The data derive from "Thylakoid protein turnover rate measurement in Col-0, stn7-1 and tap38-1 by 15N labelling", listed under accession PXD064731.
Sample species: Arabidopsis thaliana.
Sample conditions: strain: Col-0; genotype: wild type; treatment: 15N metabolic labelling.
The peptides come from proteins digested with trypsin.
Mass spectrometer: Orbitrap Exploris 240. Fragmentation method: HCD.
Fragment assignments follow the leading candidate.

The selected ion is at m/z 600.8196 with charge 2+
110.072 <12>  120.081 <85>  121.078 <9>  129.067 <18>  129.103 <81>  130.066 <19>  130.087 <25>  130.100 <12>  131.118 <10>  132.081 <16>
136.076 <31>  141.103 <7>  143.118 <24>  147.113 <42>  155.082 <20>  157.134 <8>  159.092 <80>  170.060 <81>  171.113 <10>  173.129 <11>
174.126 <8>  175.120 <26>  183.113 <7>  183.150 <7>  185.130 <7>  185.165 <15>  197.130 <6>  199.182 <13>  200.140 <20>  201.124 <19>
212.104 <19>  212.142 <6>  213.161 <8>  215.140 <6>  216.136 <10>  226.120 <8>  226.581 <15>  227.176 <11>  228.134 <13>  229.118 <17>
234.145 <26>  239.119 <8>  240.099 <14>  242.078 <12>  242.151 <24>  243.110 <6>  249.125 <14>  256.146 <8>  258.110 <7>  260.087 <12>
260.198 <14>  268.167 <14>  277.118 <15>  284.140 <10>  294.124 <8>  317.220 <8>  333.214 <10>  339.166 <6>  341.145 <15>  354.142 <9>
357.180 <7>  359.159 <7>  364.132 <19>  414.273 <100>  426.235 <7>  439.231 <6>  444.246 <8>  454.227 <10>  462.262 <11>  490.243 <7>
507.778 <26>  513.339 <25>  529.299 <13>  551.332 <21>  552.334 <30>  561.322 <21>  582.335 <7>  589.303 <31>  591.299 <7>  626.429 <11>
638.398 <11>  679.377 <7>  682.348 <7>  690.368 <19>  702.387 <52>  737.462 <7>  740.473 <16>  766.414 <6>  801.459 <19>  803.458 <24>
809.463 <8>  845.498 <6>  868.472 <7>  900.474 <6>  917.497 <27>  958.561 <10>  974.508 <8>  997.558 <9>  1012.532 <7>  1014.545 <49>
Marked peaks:
147.113 y1 +K
234.145 y2 +S
333.214 y3 +V
462.262 y4 +E
561.322 y5 +V
690.368 y6 +E
803.458 y7 +L
917.497 y8 +N
1014.545 y9 +P
507.778 y9^2
284.140 b2 +WP
129.103 y1-H2O
130.087 y1-NH3
216.136 y2-H2O
444.246 y4-H2O
900.474 y8-NH3
256.146 a2
339.166 internal NLE-H2O
357.180 internal NLE
159.092 imm(W)
What it could be:
1. WPNLEVEVSK (99%)
Mods: none; Theoretical neutral mass: 1199.6186 Da; Precursor mass error: +5.0 ppm; Bonds covered: 9 of 9; Observed mass: 1199.625 Da; Order taken from the database: none
Likely also present: KM[+15.9949]VDVLVEQNIVPGIK (3+, m/z 600.01): y2 260.198, y3 317.220, y4 414.273, y5 513.339, b5 589.303, y6 626.429, b6 702.387, y7 740.473, b7 801.459